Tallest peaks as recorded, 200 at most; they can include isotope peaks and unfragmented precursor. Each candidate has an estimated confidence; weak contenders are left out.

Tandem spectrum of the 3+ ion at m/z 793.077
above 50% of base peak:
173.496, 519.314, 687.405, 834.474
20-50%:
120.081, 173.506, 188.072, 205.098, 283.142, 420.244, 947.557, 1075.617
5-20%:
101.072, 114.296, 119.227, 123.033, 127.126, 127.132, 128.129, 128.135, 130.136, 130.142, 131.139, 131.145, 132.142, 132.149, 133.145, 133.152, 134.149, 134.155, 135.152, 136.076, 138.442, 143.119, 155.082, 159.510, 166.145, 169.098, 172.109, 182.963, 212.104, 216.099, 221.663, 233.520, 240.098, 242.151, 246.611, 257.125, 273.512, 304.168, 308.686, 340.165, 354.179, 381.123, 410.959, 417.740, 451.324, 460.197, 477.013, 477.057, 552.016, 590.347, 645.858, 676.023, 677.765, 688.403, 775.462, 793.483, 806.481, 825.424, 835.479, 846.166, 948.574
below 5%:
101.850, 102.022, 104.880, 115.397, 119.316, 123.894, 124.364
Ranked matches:
1. [+304.2071]-DVPAFLQQSQSSGPGQAAVW	90%
Mods: a TMTpro tag on the N-terminus
Elemental formula: C100[13C]7H162N26[15N]2O33
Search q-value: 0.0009
Taxon: Mus musculus
Order taken from the database: P3-A4, Q8-A18
Ion assignments: b5+ 834.474, b4+ 687.405, b2+ 519.314, immonium F 120.081, y1+ 205.098, b6+ 947.557, b1+ 420.244, int(PGQ) 283.142, b7+ 1075.617, y2+ 304.168, b5+ iso1 835.479, tag reporter 131.139, tag reporter 135.152, a5+ 806.481, tag reporter 134.155, b4+ iso1 688.403, tag reporter 130.136, tag reporter 128.129, int(LQ) 242.151, tag reporter 132.142, int(PGQA) 354.179, tag reporter 133.145, int(QQ) 257.125, tag reporter 130.142, int(QS) 216.099, immonium Q 101.072, tag reporter 131.145, tag reporter 127.126, int(GPGQ) 340.165, int(GPG) 212.104, tag reporter 127.132, tag reporter 134.149, int(GP) 155.082, tag reporter 128.135, tag reporter 133.152, int(PA) 169.098, tag reporter 132.149

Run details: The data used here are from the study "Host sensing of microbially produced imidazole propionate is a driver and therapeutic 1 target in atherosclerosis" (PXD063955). Sample from Mus musculus. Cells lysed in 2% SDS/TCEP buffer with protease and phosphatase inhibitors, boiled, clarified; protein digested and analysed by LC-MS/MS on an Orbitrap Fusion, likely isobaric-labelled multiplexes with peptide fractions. The proteins had been digested by trypsin. Precursors were fragmented using HCD; instrument: Orbitrap Fusion.